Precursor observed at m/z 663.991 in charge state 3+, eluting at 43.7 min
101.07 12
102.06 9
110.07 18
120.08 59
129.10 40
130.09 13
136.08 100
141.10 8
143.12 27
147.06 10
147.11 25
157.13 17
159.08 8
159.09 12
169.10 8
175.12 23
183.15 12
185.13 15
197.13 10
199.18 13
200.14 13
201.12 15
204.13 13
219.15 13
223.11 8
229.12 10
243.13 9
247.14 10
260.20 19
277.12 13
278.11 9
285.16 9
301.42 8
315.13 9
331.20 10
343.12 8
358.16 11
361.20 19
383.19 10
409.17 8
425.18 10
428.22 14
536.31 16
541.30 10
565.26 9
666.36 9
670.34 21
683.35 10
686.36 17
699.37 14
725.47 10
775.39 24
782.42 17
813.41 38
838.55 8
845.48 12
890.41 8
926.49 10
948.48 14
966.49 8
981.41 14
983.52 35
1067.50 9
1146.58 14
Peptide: not identified
Neutral mass: 1988.951 Da

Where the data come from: The specimen is from Equus caballus. Proteins were subjected to digestion with trypsin. The peptide ions were fragmented by HCD; the mass spectrometer was Q Exactive HF.